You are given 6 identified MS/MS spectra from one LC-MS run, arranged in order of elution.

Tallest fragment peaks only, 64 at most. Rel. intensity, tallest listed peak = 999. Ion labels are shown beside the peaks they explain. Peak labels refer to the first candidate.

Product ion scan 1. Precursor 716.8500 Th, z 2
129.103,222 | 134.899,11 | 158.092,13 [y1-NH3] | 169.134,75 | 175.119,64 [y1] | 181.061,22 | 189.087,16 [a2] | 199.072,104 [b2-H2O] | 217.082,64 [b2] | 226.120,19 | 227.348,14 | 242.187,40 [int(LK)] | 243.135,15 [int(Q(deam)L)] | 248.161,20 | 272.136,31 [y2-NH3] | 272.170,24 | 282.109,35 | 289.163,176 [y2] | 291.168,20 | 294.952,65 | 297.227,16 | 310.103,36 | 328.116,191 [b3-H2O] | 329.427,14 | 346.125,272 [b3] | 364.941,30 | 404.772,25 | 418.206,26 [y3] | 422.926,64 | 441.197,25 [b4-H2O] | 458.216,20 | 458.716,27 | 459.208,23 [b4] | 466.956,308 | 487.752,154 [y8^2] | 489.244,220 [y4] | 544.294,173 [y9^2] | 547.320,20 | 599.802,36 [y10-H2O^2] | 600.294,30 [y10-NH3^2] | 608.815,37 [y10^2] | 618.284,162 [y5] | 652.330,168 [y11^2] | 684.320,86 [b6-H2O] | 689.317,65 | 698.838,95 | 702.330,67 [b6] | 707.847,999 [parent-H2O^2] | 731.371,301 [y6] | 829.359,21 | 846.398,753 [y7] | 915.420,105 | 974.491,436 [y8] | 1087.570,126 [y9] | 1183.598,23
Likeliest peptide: ESQ(deam)LKDLEAENR
Confidence: very high
Modified residues: deamidation on Q3; Protein match: RUN domain-containing protein 3A (RUNDC3A, Q59EK9); Protein positions: 276-287

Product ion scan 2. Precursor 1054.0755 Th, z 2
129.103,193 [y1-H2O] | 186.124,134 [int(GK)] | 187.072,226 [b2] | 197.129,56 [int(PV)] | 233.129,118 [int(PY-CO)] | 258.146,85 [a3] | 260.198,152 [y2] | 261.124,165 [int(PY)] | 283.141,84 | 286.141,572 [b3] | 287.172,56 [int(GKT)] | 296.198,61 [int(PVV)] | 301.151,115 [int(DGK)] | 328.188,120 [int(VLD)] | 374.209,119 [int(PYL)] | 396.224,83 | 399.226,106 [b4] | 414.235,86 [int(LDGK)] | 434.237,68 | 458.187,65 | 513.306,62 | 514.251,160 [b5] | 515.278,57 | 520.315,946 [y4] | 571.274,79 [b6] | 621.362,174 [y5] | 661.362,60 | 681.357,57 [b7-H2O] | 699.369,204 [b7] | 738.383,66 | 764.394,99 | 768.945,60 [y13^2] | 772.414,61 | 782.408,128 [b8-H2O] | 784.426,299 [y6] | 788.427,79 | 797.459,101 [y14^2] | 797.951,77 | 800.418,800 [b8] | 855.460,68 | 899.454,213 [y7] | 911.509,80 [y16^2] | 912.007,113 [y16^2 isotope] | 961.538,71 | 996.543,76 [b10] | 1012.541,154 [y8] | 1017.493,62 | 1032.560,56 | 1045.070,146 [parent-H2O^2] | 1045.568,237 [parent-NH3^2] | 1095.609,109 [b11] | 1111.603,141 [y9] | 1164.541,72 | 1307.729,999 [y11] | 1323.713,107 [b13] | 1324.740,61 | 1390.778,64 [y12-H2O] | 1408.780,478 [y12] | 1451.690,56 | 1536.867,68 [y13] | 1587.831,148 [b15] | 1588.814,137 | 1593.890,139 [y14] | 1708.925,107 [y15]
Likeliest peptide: GEVLDGKTPVVIDYTPYLK
Confidence: very high
Modified residues: none; Protein match: RUN domain-containing protein 3A (RUNDC3A, Q59EK9); Protein positions: 188-206

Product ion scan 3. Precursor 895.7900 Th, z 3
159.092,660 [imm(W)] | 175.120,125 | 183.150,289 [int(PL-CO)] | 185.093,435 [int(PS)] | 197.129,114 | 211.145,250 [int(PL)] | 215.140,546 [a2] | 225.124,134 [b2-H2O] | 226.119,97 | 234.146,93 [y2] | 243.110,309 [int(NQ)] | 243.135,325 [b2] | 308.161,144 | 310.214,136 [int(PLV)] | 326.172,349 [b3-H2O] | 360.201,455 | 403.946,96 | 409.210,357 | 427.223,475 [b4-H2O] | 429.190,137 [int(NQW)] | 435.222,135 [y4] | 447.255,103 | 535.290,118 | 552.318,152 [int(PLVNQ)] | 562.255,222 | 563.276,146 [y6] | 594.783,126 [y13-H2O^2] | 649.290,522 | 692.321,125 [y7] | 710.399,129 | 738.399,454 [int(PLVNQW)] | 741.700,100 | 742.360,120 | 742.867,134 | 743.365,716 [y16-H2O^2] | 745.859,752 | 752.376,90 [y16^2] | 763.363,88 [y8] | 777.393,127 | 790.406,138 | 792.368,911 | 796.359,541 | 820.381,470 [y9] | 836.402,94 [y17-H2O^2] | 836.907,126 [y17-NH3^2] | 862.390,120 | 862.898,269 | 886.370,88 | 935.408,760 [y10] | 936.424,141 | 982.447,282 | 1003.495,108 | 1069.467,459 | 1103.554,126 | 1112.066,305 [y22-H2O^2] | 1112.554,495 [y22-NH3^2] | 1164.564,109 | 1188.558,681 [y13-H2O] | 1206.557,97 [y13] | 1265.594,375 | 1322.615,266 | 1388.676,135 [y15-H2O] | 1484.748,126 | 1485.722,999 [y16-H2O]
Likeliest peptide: ELTTPLVNQWPSLGTLN(deam)GAEGASNSK
Confidence: high
Modified residues: deamidation on N17; Protein match: RUN domain-containing protein 3A (RUNDC3A, Q59EK9); Protein positions: 335-360

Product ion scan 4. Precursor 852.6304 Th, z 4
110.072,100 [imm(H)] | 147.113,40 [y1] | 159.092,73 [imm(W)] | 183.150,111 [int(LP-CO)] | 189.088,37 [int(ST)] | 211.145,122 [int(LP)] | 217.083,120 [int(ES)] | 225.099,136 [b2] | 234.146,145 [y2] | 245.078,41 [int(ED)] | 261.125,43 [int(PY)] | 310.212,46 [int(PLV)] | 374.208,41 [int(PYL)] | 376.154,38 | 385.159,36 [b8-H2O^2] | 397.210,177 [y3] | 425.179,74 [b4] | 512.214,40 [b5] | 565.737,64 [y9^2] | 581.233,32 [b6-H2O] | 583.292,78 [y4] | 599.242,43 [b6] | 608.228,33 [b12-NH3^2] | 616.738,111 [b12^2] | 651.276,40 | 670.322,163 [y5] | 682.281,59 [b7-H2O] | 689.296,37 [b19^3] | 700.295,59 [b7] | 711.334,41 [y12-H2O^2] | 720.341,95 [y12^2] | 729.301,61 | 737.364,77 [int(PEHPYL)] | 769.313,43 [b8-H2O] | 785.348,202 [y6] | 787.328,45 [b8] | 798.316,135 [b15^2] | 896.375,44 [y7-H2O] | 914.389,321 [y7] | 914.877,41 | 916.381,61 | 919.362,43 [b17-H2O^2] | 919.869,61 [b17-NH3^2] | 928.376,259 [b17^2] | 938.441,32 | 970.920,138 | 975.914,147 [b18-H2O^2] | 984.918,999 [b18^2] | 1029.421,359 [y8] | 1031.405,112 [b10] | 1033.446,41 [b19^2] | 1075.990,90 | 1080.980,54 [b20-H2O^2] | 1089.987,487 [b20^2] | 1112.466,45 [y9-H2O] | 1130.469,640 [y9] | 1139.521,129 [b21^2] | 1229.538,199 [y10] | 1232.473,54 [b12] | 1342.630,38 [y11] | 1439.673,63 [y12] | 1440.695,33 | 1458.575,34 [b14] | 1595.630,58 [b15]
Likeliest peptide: HSAESSTSEDNSPEHPYLPLVTDEDSWYSK
Confidence: very high
Modified residues: none; Protein match: RUN domain-containing protein 3A (RUNDC3A, Q59EK9); Protein positions: 221-250

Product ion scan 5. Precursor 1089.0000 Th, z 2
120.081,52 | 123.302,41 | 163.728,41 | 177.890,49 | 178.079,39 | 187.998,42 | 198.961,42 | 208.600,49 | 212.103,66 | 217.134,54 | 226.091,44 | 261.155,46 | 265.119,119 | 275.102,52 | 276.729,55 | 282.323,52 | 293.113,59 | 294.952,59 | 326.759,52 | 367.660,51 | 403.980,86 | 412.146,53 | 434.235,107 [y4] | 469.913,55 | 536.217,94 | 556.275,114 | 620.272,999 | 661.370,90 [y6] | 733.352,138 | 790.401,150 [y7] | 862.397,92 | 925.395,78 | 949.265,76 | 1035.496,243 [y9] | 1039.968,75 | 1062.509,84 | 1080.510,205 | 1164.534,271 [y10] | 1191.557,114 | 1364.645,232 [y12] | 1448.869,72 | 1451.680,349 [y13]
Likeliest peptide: (ac)-VPNNC(cam)VSSIENMENISTAR
Confidence: high
Modified residues: acetylation on the N-terminus and carbamidomethylation on C5; Protein match: RUN domain-containing protein 3A (RUNDC3A, Q59EK9); Protein positions: 104-122
Probable second peptide in the scan: EYFGGFGEVESIELPM(ox)DNK, charge 2, m/z 1088.99; its peaks: y2 261.155, b2 293.113, y5 620.272, y6 733.352, y7 862.397, y9 1062.509, y10 1191.557

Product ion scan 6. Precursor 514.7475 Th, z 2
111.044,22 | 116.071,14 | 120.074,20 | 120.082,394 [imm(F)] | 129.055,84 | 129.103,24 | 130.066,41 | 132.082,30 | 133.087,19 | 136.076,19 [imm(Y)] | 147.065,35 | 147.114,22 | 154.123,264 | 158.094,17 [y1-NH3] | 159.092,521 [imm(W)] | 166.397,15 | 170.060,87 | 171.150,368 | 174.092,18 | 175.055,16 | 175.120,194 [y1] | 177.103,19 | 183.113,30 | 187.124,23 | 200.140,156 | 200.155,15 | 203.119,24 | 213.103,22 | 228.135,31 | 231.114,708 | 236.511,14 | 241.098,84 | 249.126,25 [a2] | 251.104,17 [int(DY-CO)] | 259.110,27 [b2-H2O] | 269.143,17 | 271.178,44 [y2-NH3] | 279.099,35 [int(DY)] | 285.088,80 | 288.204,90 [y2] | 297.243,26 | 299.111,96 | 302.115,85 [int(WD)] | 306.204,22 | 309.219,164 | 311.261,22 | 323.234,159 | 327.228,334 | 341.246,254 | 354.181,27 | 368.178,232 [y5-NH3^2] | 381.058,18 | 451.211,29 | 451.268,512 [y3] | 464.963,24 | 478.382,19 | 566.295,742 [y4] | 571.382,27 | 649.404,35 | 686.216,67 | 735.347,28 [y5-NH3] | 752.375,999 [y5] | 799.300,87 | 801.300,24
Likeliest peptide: (ac)-SFWDYIR
Confidence: very high
Modified residues: acetylation on the N-terminus; Protein match: RUN domain-containing protein 3B (RUNDC3B, Q96NL0); Protein positions: 109-115

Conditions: Organism of origin: Homo sapiens. Cleavage enzyme: trypsin. Tandem mass spectra were obtained by HCD.